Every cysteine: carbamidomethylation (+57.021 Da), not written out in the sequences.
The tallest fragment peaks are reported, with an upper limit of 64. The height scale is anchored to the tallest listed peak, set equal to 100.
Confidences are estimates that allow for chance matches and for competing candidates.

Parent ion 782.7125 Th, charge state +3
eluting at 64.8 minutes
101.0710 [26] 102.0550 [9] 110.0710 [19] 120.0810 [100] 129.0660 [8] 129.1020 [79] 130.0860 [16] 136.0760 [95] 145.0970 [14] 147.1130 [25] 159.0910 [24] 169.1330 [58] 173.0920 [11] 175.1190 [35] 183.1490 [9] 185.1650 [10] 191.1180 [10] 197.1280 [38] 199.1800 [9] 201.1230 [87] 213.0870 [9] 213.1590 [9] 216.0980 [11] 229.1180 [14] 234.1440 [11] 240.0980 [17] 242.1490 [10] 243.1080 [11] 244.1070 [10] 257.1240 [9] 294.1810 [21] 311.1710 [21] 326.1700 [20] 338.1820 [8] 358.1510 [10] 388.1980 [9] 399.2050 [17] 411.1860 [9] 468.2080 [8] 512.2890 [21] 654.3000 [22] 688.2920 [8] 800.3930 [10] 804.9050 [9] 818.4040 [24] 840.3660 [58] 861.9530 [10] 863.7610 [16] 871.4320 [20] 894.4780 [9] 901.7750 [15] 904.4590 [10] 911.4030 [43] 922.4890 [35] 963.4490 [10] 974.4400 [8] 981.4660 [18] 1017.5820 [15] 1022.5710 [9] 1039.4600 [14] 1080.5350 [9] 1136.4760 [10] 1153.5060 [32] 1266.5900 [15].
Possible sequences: {"QQLDYGIYVINQAGESMFNR": 0.99}
PTMs: none
Chemical formula: C103H156N28O33S
Precursor error: +2.0 ppm
Residues the ladder does not order: L3-I7, G14-E15, S16-N19
Annotation: {"101.0710": "a(1)", "102.0550": "Imm-E", "120.0810": "Imm-F", "129.0660": "internal AG", "136.0760": "Imm-Y", "175.1190": "y(1)", "185.1650": "internal VI-CO", "201.1230": "internal LD-CO", "213.1590": "internal VI", "229.1180": "internal LD", "240.0980": "b(2)-NH3", "242.1490": "internal QL", "243.1080": "internal NQ", "257.1240": "b(2)", "468.2080": "b(4)-NH3", "654.3000": "y(5)", "688.2920": "b(6)-NH3", "800.3930": "b(7)-H2O", "818.4040": "b(7)", "840.3660": "y(7)", "911.4030": "y(8)", "963.4490": "b(8)-H2O", "981.4660": "b(8)", "1039.4600": "y(9)", "1080.5350": "b(9)", "1136.4760": "y(10)-NH3", "1153.5060": "y(10)", "1266.5900": "y(11)"}

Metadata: Digestion enzyme: trypsin. Analysis was carried out on Q Exactive HF-X.